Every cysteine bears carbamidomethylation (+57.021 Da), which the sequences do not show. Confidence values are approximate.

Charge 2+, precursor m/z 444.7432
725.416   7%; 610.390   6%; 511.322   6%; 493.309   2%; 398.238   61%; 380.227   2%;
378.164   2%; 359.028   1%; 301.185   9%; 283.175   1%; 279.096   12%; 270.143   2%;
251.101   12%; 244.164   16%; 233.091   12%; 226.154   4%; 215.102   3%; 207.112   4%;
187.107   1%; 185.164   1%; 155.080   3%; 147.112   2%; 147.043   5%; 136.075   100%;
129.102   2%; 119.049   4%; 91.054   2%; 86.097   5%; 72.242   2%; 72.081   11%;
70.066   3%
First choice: YDVIPGPK
Match probability: 99%
Formula: C42H65N9O12
Calculated mass: 887.4753 Da
Matched intensity: 88%
Bond coverage: 7 of 7
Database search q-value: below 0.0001
Neutral mass: 887.472 Da
Order not fixed by the main ion series: none
Fragment ions: 136.08 (imm Y), 398.24 (y4), 244.16 (y2), 251.10 (a2), 279.10 (b2), 72.08 (imm V), 301.19 (y3), 725.42 (y7), 511.32 (y5), 610.39 (y6), 86.10 (imm L/I), 226.15 (y2-H2O), 155.08 (int PG), 70.07 (imm P), 215.10 (int DV), 378.16 (b3), 380.23 (y4-H2O), 129.10 (y1-H2O), 147.11 (y1), 283.18 (y3-H2O), 187.11 (int DV-CO)

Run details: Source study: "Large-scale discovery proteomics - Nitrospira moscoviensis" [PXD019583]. Sample species: Nitrospira moscoviensis. The sample: run type: fraction series; strain: M-1; genome: NZ_CP011801.1; material: cells; medium: NOB mineral salts medium with nitrite; setting: membrane bioreactor, steady state; extract: soluble protein fraction, high pH reversed-phase fractionated; fraction: high pH fraction 8. Enzymatic digestion was performed using trypsin. MS instrument: Q Exactive.